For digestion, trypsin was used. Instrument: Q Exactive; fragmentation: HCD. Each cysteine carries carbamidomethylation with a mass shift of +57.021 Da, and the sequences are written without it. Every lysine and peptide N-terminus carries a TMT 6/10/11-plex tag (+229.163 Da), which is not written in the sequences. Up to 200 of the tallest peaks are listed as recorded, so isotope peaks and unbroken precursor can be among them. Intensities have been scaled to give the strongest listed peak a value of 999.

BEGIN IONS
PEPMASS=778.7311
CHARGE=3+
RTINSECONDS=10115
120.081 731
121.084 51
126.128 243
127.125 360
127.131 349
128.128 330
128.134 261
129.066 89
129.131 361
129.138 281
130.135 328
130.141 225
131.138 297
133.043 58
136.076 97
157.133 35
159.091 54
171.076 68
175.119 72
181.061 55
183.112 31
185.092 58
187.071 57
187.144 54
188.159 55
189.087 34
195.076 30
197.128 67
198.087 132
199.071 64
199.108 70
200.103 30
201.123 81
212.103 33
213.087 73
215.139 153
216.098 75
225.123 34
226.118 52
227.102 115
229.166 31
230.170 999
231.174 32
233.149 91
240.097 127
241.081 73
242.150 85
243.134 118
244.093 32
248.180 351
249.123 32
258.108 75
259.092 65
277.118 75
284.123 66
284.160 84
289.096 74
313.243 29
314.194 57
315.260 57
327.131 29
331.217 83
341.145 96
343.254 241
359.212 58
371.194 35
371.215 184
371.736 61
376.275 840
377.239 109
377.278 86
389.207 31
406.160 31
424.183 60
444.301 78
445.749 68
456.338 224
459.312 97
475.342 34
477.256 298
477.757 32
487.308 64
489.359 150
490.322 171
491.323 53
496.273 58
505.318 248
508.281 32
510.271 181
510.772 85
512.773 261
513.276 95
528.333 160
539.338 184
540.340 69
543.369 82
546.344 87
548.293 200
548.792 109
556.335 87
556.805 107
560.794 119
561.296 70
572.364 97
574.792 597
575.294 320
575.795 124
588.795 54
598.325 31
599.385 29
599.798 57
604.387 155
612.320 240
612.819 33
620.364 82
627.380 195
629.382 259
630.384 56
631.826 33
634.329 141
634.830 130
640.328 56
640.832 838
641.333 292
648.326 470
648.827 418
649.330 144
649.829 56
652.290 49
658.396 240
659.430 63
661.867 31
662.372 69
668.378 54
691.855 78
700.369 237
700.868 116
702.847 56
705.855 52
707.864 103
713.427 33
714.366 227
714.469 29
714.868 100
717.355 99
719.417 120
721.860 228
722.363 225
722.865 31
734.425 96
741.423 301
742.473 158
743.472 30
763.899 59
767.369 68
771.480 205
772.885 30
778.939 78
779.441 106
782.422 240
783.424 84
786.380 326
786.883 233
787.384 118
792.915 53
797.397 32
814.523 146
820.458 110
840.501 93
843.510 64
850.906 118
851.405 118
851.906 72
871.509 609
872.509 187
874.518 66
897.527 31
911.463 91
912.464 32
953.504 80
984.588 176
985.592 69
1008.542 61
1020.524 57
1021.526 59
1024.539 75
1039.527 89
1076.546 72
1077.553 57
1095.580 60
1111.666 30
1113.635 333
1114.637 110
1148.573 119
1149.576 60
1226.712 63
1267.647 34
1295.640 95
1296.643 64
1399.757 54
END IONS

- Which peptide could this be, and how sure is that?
  FLHNPDAAQGFVGCALSSTI
Confidence: confident, 99%

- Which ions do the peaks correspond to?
  230.170 [cleaved tag]; 640.832 [b_10(2+)]; 120.081 [imm F]; 129.131 [reporter ion]; 127.125 [reporter ion]; 127.131 [reporter ion]; 128.128 [reporter ion]; 130.135 [reporter ion]; 741.423 [b_4]; 477.256 [b_6(2+)]; 131.138 [reporter ion]; 641.333 [b_10(2+) 13C]; 129.138 [reporter ion]; 512.773 [b_7(2+)]; 128.134 [reporter ion]; 126.128 [reporter ion]; 612.320 [b_9(2+)]; 714.366 [b_11(2+)]; 130.141 [reporter ion]; 548.293 [b_8(2+)]; 627.380 [b_3]; 371.215 [b_4(2+)]; 490.322 [b_2]; 215.139 [y_2-H2O]; 820.458 [b_5-H2O]; 377.239 [b_1]; 548.792 [b_8(2+) 13C]; 714.868 [b_11(2+) 13C]; 513.276 [b_7(2+) 13C]; 233.149 [y_2]; 953.504 [b_6]; 258.108 [DAA internal]; 1024.539 [b_7]; 289.096 [GCA internal]; 284.123 [PDA internal]; 1095.580 [b_8]; 763.899 [b_12(2+)]; 133.043 [imm C(cam)]; 314.194 [b_3(2+)]; 491.323 [b_2 13C]; 705.855 [b_11-NH3(2+)]; 121.084 [imm F 13C]; 713.427 [a_4]; 612.819 [b_9(2+) 13C]; 631.826 [b_10-H2O(2+)]; 477.757 [b_6(2+) 13C]; 231.174 [cleaved tag 13C]; 389.207 [y_4-H2O]; 599.385 [a_3]; 327.131 [NPD internal]

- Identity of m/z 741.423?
  The peak at m/z 741.423 is the ion b_4, which here means the first 4 residues (FLHN), charge 1+.